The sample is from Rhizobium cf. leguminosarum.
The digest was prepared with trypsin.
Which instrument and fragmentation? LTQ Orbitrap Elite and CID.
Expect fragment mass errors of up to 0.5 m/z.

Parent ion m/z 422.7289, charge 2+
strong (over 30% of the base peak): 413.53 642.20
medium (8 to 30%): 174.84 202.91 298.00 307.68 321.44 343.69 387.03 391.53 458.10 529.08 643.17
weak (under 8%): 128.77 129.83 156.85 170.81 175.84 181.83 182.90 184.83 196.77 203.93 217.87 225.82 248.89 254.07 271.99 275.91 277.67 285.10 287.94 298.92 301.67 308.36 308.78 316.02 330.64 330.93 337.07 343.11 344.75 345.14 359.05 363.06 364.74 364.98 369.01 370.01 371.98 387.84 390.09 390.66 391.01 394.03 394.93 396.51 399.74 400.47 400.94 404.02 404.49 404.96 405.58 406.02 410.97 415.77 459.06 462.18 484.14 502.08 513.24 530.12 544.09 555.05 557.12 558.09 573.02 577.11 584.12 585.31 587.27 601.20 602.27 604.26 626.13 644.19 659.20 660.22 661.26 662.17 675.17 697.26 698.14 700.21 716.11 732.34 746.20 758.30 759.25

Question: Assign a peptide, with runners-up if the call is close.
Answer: {"TTLADAPR": "99%"}

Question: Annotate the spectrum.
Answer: 271.99 (y2) | 343.11 (y3) | 458.10 (y4) | 529.08 (y5) | 642.20 (y6) | 321.44 (y6++) | 202.91 (b2) | 316.02 (b3) | 387.03 (b4) | 502.08 (b5) | 298.00 (b3-H2O) | 369.01 (b4-H2O) | 359.05 (a4) | 174.84 (y1 or a2) | 413.53 (precursor-H2O++) | 387.84 (b4 isotope) | 459.06 (y4 isotope) | 530.12 (y5 isotope) | 643.17 (y6 isotope)

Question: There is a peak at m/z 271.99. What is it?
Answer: Ion y2 is the peak at m/z 271.99: the last 2 residues (PR), charge 1+.